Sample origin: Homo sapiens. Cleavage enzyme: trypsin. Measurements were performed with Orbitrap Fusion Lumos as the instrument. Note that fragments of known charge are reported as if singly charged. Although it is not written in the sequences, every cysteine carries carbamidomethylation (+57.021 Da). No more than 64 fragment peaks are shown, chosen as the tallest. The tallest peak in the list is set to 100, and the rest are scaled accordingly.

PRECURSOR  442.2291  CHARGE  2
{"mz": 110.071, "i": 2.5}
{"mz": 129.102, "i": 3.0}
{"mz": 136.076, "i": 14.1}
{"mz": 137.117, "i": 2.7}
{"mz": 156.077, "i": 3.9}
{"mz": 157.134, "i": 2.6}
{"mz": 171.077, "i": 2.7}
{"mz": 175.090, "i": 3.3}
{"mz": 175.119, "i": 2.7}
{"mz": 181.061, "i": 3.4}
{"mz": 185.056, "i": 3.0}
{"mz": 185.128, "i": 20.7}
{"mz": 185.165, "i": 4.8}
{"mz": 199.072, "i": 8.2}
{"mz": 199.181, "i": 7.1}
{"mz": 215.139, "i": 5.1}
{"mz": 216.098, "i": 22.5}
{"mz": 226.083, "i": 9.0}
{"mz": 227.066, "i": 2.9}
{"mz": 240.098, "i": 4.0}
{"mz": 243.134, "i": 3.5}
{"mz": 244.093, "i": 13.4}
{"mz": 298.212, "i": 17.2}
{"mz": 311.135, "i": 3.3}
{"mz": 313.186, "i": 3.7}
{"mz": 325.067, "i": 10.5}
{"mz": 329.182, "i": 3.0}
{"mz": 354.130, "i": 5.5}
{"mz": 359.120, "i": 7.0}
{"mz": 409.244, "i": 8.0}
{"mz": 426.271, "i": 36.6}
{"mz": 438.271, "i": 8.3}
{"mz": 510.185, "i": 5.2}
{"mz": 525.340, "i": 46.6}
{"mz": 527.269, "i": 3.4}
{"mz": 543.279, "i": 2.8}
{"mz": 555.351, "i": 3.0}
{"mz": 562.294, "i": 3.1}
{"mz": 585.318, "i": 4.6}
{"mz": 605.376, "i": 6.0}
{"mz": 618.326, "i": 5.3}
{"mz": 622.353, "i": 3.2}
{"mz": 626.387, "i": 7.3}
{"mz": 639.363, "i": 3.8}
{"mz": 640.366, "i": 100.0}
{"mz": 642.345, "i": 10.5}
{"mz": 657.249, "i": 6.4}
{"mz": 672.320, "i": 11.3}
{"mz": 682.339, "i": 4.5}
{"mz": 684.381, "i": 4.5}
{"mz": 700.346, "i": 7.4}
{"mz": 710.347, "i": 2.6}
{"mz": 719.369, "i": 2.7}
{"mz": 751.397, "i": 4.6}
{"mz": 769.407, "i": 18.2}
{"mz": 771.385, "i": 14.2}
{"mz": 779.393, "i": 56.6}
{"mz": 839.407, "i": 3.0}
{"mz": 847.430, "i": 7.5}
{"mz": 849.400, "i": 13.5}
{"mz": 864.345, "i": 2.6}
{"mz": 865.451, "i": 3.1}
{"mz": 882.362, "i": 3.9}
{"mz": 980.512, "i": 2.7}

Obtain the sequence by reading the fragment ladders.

The precursor ion (m/z 442.2291, charge 2+) has a neutral mass of 882.444 Da.

In the y series, reading runs from the C-terminus and begins at water plus a proton (19.018):
y1 185.128: +166.110 = R(+10.01)
y2 298.212: +113.084 = L/I
y3 426.271: +128.059 = Q
y4 525.340: +99.069 = V
y5 640.366: +115.026 = D
y6 769.407: +129.041 = E
How far from the last y ion to MH+? 114.04 = N

The b ladder begins at 1.007 (a proton) and is read from the N-terminus:
b2 244.093: +243.086 = possibly D + Q, or E + N, or G + W (order not shown)
b3 359.120: +115.027 = D

The peptide that matches is NEDVQLR[+10.0083], with a calculated mass of 882.443 Da. Caveat: nothing in these steps tells L from I.

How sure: secure, 99%
Peak annotations: 185.128 (y1) | 216.098 (a2) | 226.083 (b2-H2O) | 227.066 (b2-NH3) | 244.093 (b2) | 298.212 (y2) | 359.120 (b3) | 409.244 (y3-NH3) | 426.271 (y3) | 525.340 (y4) | 622.353 (y5-H2O) | 640.366 (y5) | 751.397 (y6-H2O) | 769.407 (y6)